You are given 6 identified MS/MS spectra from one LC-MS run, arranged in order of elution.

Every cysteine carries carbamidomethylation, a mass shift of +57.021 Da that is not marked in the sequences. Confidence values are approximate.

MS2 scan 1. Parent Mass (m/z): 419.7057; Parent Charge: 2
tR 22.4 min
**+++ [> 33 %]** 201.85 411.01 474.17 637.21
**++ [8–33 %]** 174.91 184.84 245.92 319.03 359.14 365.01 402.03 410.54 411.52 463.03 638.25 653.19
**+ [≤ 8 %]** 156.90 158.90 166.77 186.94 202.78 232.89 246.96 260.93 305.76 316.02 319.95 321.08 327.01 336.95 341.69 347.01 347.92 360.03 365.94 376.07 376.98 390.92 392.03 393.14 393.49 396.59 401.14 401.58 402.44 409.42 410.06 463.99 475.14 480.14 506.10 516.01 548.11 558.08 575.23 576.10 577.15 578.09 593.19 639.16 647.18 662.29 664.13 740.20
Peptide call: SNYDIAR 0.99
PTMs: none
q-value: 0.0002
Identified fragments: 156.90 is y1-H2O; 174.91 is y1; 184.84 is b2-NH3; 201.85 is b2; 245.92 is y2; 319.03 is y5^2+; 359.14 is y3; 360.03 is y3 isotope; 365.01 is b3; 365.94 is b3 isotope; 411.01 is precursor-H2O^2+; 463.03 is b4-NH3; 463.99 is b4-NH3 isotope; 474.17 is y4; 475.14 is y4 isotope; 480.14 is b4; 576.10 is b5-NH3; 593.19 is b5; 637.21 is y5; 638.25 is y5 isotope; 647.18 is b6-NH3

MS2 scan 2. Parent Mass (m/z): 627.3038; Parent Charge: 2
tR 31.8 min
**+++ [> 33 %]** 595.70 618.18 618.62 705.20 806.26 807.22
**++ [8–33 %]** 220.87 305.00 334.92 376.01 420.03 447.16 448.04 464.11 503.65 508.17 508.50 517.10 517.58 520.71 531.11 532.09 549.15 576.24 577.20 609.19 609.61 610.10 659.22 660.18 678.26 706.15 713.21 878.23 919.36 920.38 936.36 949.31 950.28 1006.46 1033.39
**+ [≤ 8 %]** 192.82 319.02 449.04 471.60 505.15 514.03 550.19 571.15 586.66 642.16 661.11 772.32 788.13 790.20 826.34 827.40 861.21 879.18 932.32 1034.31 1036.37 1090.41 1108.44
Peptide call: GYNLTEEAASAK 0.99
PTMs: none
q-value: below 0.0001
Identified fragments: 220.87 is b2; 305.00 is y3; 334.92 is b3; 376.01 is y4; 420.03 is a4; 447.16 is y5; 448.04 is b4; 449.04 is b4 isotope; 517.10 is y10^2+; 531.11 is b5-H2O; 549.15 is b5; 550.19 is b5 isotope; 576.24 is y6; 577.20 is y6 isotope; 618.62 is precursor-H2O^2+; 678.26 is b6; 705.20 is y7; 706.15 is y7 isotope; 790.20 is b7-NH3; 806.26 is y8; 861.21 is b8-NH3; 878.23 is b8; 879.18 is b8 isotope; 919.36 is y9; 920.38 is y9 isotope; 932.32 is b9-NH3; 949.31 is b9; 950.28 is b9 isotope; 1033.39 is y10; 1034.31 is y10 isotope; 1036.37 is b10; 1090.41 is b11-NH3

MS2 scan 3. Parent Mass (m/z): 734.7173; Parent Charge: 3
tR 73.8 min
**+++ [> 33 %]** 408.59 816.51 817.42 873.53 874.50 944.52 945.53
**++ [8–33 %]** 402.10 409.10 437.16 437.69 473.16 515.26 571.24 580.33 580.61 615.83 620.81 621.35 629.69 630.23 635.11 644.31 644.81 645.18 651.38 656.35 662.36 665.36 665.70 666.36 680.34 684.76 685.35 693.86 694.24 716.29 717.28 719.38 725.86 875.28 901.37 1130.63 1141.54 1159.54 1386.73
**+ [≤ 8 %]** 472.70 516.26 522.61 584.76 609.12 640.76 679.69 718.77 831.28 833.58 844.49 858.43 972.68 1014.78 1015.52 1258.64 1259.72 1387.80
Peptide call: LKEDSDVADVSVAGPGFINIR 0.99
PTMs: none
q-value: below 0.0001
Identified fragments: 472.70 is y9^2+; 515.26 is y4; 522.61 is y10^2+; 580.33 is b11^2+; 615.83 is y12^2+; 620.81 is b12-H2O^2+; 630.23 is b12^2+; 656.35 is b13-H2O^2+; 662.36 is y5; 665.70 is b13^2+; 693.86 is b14^2+; 719.38 is y6; 816.51 is y7; 817.42 is y7 isotope; 844.49 is b17^2+; 858.43 is b8; 873.53 is y8; 874.50 is y8 isotope; 901.37 is b18^2+; 944.52 is y9; 1014.78 is b20^2+; 1130.63 is y11; 1141.54 is b11-H2O; 1159.54 is b11; 1258.64 is b12; 1259.72 is b12 isotope; 1386.73 is b14; 1387.80 is b14 isotope

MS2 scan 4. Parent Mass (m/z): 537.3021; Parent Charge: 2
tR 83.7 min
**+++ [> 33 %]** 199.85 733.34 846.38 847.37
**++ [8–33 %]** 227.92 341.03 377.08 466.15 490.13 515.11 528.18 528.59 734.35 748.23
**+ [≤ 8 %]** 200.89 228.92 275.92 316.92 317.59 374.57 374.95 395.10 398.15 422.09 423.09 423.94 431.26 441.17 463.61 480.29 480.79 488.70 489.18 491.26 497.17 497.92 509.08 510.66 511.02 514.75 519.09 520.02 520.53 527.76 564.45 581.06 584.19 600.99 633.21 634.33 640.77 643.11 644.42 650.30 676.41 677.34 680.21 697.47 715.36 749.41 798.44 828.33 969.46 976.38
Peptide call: NILGWLTEK 0.99
PTMs: none
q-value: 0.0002
Identified fragments: 199.85 is a2; 227.92 is b2; 275.92 is y2; 341.03 is b3; 377.08 is y3; 398.15 is b4; 490.13 is y4; 491.26 is y4 isotope; 528.18 is precursor-H2O^2+; 584.19 is b5; 680.21 is b6-NH3; 697.47 is b6; 715.36 is y6-H2O; 733.34 is y6; 734.35 is y6 isotope; 798.44 is b7; 828.33 is y7-H2O; 846.38 is y7; 847.37 is y7 isotope

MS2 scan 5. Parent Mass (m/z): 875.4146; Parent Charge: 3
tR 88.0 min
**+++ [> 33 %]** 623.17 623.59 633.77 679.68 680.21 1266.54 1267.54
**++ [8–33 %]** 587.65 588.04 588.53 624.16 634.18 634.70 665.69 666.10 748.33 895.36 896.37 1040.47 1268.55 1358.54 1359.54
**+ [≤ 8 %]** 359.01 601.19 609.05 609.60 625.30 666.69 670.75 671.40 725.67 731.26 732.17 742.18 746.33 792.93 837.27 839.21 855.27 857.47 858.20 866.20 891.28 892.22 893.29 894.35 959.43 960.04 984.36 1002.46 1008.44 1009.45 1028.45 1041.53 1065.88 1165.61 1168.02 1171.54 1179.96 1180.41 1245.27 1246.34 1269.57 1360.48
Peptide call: HEVEVHCPADAIPEFFNIDLSGK 0.99
PTMs: only the fixed ones
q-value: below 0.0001
Identified fragments: 588.04 is b10^2+; 623.17 is b11^2+; 633.77 is y11^2+; 679.68 is b12^2+; 731.26 is b6; 746.33 is y7; 792.93 is b14^2+; 891.28 is b7; 1040.47 is y9; 1041.53 is y9 isotope; 1266.54 is y11; 1267.54 is y11 isotope; 1358.54 is b12; 1359.54 is b12 isotope

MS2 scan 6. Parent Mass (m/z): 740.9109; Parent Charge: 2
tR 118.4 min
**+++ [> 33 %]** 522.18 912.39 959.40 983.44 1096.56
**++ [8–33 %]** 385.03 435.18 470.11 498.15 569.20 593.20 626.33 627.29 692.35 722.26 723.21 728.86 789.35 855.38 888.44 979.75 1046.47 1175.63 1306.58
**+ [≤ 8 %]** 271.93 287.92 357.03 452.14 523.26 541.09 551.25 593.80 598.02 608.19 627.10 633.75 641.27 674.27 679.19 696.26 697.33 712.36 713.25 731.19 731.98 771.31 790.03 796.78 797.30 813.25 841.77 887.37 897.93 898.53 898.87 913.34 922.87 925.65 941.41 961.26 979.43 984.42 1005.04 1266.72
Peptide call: DVGLLAGYVASFLR 0.99
PTMs: none
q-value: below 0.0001
Identified fragments: 271.93 is b3; 357.03 is a4; 385.03 is b4; 435.18 is y3; 470.11 is a5; 498.15 is b5; 522.18 is y4; 523.26 is y4 isotope; 551.25 is b6-H2O; 569.20 is b6; 593.20 is y5; 608.19 is b7-H2O; 626.33 is b7; 633.75 is y12^2+; 692.35 is y6; 731.98 is precursor-H2O^2+; 771.31 is b8-H2O; 789.35 is b8; 855.38 is y7; 888.44 is b9; 912.39 is y8; 913.34 is y8 isotope; 941.41 is b10-H2O; 959.40 is b10; 983.44 is y9; 984.42 is y9 isotope; 1046.47 is b11; 1096.56 is y10; 1175.63 is b12-H2O; 1266.72 is y12; 1306.58 is b13

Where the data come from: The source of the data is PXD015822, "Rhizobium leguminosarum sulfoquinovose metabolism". Origin (species): Rhizobium cf. leguminosarum. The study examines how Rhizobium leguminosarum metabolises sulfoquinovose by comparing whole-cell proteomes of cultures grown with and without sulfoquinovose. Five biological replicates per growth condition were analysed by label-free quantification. The sample: material: whole cell lysate; treatment: sulfoquinovose. The proteins underwent trypsin digestion. These are CID spectra acquired on LTQ Orbitrap Elite. The fragment scans are low resolution (about ±0.5 m/z).